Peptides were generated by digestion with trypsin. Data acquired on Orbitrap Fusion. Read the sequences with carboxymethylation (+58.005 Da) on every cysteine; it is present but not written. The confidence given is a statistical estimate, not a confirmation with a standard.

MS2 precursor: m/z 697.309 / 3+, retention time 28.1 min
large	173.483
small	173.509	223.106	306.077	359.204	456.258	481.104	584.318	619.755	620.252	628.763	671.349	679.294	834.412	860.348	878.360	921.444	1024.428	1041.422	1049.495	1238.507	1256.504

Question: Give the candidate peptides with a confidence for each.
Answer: SGCVKDETYQSYSQPSPR (confidence 99%)

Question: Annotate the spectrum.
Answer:
y4	456.26
y8	921.44
y6	671.35
y7	834.41
b8	878.36
b9	1041.42
y5	584.32
b8-H2O	860.35
y9	1049.50
b11-NH3 2+	620.25
b11-H2O 2+	619.76
b11-H2O	1238.51
b11 2+	628.76
b3	306.08
y3	359.20
b11	1256.50

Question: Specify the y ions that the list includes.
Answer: y3, y4, y5, y6, y7, y8 and y9.

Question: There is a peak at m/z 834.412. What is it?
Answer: It is y7 at m/z 834.412: the last 7 residues (YSQPSPR), charge 1+.